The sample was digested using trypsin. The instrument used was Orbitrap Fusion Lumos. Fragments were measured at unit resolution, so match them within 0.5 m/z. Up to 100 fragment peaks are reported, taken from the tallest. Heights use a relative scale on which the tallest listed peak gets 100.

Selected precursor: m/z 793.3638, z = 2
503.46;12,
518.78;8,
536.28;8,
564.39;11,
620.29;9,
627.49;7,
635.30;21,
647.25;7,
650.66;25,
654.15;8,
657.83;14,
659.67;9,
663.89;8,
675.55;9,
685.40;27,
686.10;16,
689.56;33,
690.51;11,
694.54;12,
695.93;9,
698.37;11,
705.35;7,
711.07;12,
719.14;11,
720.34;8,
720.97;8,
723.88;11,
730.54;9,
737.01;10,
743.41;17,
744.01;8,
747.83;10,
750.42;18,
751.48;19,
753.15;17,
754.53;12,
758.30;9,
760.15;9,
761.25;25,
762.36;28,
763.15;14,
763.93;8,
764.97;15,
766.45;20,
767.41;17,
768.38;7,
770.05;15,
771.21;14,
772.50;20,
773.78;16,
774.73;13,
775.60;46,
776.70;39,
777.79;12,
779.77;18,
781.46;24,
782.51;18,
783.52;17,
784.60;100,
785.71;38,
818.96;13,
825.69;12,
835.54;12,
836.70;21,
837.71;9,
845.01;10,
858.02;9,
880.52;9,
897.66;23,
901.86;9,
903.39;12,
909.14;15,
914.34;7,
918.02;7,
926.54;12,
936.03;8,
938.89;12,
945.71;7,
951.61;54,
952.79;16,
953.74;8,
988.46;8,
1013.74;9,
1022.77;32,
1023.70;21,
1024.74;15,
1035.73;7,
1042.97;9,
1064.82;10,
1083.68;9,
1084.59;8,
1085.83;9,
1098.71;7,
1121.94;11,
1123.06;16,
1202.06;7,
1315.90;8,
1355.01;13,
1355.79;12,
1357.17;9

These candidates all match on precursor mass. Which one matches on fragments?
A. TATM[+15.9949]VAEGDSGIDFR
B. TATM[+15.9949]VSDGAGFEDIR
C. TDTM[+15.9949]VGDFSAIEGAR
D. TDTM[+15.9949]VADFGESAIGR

Chosen: D (TDTM[+15.9949]VADFGESAIGR).

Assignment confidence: very high
Identified fragments: 784.60 (precursor-H2O²⁺); 951.61 (y9); 689.56 (y7); 1022.77 (y10); 897.66 (b8); 836.70 (y8); 1023.70 (y10 M+1); 750.42 (b7); 952.79 (y9 M+1); 503.46 (y5); 690.51 (y7 M+1); 564.39 (b5); 1121.94 (y11); 837.71 (y8 M+1); 1083.68 (b10); 536.28 (a5)